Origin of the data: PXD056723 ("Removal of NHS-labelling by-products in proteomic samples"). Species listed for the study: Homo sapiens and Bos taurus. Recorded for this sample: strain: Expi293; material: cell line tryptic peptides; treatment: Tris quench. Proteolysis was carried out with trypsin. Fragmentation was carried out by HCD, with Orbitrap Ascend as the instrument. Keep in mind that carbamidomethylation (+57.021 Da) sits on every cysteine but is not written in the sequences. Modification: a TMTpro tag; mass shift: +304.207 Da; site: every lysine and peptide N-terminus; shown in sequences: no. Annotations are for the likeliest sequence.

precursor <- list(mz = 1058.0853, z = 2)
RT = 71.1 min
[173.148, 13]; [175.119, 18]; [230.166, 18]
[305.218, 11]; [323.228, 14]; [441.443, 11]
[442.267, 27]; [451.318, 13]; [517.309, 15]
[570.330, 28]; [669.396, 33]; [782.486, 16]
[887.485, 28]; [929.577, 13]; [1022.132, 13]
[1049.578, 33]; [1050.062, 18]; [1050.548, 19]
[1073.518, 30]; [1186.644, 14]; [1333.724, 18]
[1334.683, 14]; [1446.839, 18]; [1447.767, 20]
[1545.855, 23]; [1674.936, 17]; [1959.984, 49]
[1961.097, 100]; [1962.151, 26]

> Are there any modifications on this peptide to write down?
None.

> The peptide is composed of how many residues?
It has 16 residues.

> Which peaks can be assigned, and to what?
175.119 → y1 +R
517.309 → y5
887.485 → y8 +EIQ
1186.644 → y11 +IAD
1333.724 → y12 +F
1545.855 → y14 +VL
442.267 → b1 +H
570.330 → b2 +Q
669.396 → b3 +V
782.486 → b4 +L
1049.578 → prec-NH3 2+

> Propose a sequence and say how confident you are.
1. HQVLFIADEIQTGLAR (99%)

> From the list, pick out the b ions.
b1, b2, b3 and b4.

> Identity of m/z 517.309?
m/z 517.309 represents y5, namely the last 5 residues (TGLAR), charge 1+.